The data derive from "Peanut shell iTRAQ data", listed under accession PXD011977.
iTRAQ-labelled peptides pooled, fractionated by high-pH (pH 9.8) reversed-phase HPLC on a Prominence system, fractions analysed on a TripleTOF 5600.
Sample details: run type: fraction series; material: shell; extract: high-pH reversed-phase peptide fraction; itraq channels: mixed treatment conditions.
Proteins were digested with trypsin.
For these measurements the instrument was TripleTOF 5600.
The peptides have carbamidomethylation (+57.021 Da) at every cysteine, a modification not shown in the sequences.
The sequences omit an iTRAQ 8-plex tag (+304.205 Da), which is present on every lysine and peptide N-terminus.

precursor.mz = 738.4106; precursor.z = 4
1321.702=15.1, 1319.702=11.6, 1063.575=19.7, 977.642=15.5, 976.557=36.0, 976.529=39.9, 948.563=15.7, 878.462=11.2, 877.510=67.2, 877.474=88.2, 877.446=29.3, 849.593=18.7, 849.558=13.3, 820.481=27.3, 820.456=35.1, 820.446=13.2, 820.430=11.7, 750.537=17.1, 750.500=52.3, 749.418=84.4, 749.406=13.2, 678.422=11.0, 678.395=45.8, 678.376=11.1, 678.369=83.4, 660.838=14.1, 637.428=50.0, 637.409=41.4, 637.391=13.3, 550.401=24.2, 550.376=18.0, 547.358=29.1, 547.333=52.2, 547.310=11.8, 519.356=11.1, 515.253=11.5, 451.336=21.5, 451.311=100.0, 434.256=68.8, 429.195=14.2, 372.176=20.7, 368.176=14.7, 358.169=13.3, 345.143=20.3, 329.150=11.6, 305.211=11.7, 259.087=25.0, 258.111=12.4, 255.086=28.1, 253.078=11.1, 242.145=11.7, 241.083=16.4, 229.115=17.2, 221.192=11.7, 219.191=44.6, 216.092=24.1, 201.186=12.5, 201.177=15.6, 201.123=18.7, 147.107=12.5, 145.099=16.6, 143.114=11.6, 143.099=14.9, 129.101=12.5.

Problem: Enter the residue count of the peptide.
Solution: 22 residues long.

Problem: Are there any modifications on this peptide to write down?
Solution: No.

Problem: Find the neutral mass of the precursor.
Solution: 2949.613 Da; that is (m/z − 1.00728) times 4.

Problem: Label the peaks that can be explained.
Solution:
m/z 305.211: intact tag
m/z 434.256: b1
m/z 451.311: y1
m/z 547.333: b2
m/z 550.376: y2
m/z 637.409: y3
m/z 678.376: b3
m/z 749.418: b4
m/z 750.500: y4
m/z 820.456: b5
m/z 849.558: y5
m/z 877.474: b6
m/z 976.557: b7
m/z 977.642: y6
m/z 1063.575: b8

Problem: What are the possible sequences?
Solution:
1. ELMAAGVSQEAVQELLQVLSVK | 99%

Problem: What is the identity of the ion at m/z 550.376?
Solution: Identity of m/z 550.376: y2 - the last 2 residues (VK), charge 1+.